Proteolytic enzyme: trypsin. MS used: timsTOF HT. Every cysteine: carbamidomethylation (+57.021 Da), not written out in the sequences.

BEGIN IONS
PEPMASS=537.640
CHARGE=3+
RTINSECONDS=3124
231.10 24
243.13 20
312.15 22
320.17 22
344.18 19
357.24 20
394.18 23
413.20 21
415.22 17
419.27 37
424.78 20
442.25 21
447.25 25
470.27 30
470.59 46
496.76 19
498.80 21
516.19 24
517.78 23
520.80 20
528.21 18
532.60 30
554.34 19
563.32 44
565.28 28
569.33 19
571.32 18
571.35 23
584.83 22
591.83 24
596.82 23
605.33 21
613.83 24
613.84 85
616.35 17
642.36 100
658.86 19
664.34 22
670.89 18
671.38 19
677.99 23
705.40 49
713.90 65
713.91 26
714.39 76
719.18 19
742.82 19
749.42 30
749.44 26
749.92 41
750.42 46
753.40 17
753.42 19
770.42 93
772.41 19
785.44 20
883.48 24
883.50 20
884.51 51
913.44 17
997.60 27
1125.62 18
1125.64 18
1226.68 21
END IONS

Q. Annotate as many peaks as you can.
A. 642.36 is y6, 770.42 is y7 +Q, 883.50 is y8 +L, 442.25 is y8^2+, 498.80 is y9^2+ +L, 1125.62 is y10 +E, 563.32 is y10^2+, 1226.68 is y11 +T, 613.84 is y11^2+, 713.90 is y13^2+ +SL, 749.42 is y14^2+ +A, 753.40 is y7-17, 605.33 is y11-17^2+, 705.40 is y13-17^2+, 714.39 is y13^2+ isotope, 749.92 is y14^2+ isotope, 750.42 is y14^2+ 2nd isotope

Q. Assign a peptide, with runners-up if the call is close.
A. IASLTELLQSHIASK (99%)

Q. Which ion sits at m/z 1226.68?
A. At m/z 1226.68: y11, corresponding to the last 11 residues (TELLQSHIASK), charge 1+.